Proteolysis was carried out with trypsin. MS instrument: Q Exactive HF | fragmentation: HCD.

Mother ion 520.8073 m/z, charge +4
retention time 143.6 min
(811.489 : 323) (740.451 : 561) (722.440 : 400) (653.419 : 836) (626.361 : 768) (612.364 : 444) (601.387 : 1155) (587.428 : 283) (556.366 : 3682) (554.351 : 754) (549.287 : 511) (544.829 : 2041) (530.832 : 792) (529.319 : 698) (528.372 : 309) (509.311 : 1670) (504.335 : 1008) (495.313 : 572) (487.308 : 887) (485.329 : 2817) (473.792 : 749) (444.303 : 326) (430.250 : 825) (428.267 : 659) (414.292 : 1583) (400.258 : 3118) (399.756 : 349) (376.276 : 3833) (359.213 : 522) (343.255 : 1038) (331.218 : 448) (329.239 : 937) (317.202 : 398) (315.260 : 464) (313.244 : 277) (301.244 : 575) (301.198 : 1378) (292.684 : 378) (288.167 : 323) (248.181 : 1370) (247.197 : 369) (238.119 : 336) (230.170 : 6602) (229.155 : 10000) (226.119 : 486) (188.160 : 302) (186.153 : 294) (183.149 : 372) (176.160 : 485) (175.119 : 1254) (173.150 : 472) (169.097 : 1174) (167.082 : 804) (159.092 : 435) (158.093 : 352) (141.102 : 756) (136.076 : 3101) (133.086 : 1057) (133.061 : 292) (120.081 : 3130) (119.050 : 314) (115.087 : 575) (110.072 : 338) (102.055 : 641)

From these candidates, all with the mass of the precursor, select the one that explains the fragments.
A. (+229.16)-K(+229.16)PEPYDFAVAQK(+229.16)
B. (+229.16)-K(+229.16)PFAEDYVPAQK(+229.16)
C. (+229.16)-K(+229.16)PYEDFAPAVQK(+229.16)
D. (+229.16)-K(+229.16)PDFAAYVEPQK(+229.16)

D = (+229.16)-K(+229.16)PDFAAYVEPQK(+229.16).

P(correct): 0.99
Assigned peaks: 102.055 -> imm(E); 120.081 -> imm(F); 136.076 -> imm(Y); 230.170 -> tag ion; 292.684 -> y3-NH3^2+; 301.198 -> y3^2+; 376.276 -> y1; 400.258 -> b3^2+; 473.792 -> b4^2+; 487.308 -> y2-NH3; 504.335 -> y2; 509.311 -> b5^2+; 544.829 -> b6^2+; 587.428 -> b1; 601.387 -> y3; 626.361 -> b7^2+; 811.489 -> y5-H2O